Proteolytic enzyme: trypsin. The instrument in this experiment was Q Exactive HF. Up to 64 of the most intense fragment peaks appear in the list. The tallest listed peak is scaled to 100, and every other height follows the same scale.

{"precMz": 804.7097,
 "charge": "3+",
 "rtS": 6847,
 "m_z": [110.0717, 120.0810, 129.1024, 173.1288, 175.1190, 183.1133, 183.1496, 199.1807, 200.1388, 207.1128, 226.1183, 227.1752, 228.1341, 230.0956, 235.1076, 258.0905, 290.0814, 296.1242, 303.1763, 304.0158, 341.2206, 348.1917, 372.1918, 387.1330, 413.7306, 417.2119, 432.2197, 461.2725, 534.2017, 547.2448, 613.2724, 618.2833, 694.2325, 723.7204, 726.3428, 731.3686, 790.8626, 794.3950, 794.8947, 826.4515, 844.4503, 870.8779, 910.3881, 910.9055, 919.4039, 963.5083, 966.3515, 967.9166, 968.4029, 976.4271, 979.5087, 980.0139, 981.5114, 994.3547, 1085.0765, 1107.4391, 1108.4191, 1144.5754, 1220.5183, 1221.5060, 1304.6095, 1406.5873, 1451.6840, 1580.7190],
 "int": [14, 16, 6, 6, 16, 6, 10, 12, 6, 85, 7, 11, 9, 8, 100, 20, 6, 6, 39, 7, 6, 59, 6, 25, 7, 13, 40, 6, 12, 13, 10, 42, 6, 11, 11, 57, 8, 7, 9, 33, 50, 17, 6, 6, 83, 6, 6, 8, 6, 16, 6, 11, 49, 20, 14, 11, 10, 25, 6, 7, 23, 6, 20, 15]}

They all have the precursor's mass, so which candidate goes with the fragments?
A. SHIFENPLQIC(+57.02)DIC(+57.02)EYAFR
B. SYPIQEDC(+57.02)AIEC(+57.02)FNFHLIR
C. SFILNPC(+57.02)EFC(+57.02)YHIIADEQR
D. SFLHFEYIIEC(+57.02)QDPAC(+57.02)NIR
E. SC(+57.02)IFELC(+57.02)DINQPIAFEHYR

Answer: C
Matched b and y fragment ions: 1 for A, 2 for B, 20 for C, 3 for D and 2 for E.

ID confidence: 99%
Fragment matches: y1 +R at 175.1190 | y2 +Q at 303.1763 | y3 +E at 432.2197 | y4 +D at 547.2448 | y5 +A at 618.2833 | y6 +I at 731.3686 | y7 +I at 844.4503 | y8 +H at 981.5114 | y9 +Y at 1144.5754 | y10 +C(+57.02) at 1304.6095 | y11 +F at 1451.6840 | y11 2+ at 726.3428 | y12 +E at 1580.7190 | y12 2+ at 790.8626 | y13 2+ +C(+57.02) at 870.8779 | y14 2+ +P at 919.4039 | y15 2+ +N at 976.4271 | b2 +SF at 235.1076 | b3 +I at 348.1917 | b4 +L at 461.2725 | y8-H2O at 963.5083 | y15-NH3 2+ at 967.9166 | a2 at 207.1128 | internal IL-CO at 199.1807 | internal LN-CO at 200.1388 | internal IL at 227.1752 | internal LN at 228.1341 | internal PC(+57.02)-CO at 230.0956 | internal PC(+57.02) at 258.0905 | internal C(+57.02)E at 290.0814 | internal ILN at 341.2206 | internal PC(+57.02)E at 387.1330 | internal PC(+57.02)EF at 534.2017 | internal PC(+57.02)EFC(+57.02) at 694.2325 | immonium H at 110.0717 | immonium F at 120.0810